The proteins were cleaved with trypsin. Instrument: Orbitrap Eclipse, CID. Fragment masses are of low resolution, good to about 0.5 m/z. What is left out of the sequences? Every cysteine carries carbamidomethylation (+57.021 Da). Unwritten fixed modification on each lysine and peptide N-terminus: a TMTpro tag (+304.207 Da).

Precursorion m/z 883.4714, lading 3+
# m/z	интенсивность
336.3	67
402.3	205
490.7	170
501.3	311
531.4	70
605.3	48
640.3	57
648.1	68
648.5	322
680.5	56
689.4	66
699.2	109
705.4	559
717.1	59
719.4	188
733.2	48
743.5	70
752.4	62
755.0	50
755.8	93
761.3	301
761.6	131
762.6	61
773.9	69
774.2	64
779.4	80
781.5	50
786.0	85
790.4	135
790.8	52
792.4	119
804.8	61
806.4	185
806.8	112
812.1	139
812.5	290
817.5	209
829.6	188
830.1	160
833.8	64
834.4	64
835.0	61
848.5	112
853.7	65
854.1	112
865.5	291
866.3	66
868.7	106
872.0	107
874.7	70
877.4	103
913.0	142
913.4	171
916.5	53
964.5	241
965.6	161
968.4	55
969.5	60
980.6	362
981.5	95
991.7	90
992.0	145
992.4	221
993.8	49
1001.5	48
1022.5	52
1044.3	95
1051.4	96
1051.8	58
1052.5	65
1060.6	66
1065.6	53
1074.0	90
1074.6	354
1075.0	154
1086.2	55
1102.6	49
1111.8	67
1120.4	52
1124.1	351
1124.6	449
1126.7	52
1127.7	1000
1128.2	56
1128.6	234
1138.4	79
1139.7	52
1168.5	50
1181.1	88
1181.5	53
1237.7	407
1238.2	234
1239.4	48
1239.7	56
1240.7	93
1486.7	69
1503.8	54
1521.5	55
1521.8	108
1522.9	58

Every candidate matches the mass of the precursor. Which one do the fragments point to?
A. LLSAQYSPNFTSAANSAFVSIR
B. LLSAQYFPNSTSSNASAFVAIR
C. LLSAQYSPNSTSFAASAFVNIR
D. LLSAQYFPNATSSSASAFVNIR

D fits best.

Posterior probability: 99%
Interpreted peaks: b7 (1127.7); b10^2 (705.4); b21^2 (1237.7); b6 or y18^2 (980.6); b18^2 (1074.6); b19^2 (1124.1); y5 (648.5); y4 (501.3); y15^2 (761.3); y9 (964.5); b5 (817.5); y3 (402.3); y6 (719.4); y7 (806.4); b17-18^2 (992.0); b15-18^2 (913.0); b12-18^2 (790.4); y15 (1521.8); y10 (1051.4); b11^2 (755.8); b20^2 (1181.1); b2 (531.4); b4 (689.4); y15 M+1 (1522.9); y12 (1239.7); y15-18 (1503.8); y17^2 (916.5); b18-18^2 (1065.6)